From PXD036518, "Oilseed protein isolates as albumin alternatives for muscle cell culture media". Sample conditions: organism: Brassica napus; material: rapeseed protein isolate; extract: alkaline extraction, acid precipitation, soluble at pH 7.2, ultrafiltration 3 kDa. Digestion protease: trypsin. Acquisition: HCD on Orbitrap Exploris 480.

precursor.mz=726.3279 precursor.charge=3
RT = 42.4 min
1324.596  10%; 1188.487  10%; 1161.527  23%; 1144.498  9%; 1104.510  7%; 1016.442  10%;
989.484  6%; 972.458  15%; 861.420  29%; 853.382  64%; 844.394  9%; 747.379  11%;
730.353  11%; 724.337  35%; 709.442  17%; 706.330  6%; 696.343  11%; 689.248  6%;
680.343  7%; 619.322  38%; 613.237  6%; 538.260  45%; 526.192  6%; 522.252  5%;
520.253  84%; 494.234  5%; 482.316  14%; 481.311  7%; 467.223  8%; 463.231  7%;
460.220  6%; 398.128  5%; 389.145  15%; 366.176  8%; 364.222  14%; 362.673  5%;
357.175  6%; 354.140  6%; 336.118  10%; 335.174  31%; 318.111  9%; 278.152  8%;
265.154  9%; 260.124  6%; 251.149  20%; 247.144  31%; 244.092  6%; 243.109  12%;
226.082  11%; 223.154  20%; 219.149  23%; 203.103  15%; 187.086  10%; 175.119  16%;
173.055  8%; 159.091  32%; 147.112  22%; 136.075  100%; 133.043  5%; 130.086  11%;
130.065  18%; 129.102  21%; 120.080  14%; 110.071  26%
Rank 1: HIDTAWEYGDQNQVGQGMK
ID confidence: confident
Modifications: none
Calculated monoisotopic mass: 2175.9644 Da
Error: -1.1 ppm
Explained intensity: 73%
Bonds covered: 17 of 18
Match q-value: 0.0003
Labelled peaks: Imm-Y at 136.075 | y5 at 520.253 | b7 at 853.382 | b5 at 538.260 | y6 at 619.322 | b6 at 724.337 | Imm-W at 159.091 | y3 at 335.174 | y8 at 861.420 | Imm-H at 110.071 | y11 at 1161.527 | y1 at 147.112 | y1-H2O at 129.102 | b2 at 251.149 | a2 at 223.154 | y9-NH3 at 972.458 | QN internal at 243.109 | a6 at 696.343 | y7 at 747.379 | y1-NH3 at 130.086 | y7-NH3 at 730.353 | y12 at 1324.596 | YGD internal at 336.118 | b10 at 1188.487 | b8 at 1016.442 | y8-NH3 at 844.394 | y11-NH3 at 1144.498 | GD internal at 173.055 | b4 at 467.223 | b3 at 366.176 | y2 at 278.152 | y10 at 1104.510 | y4 at 463.231 | DQ internal at 244.092 | b6-H2O at 706.330 | y9 at 989.484 | b6^2+ at 362.673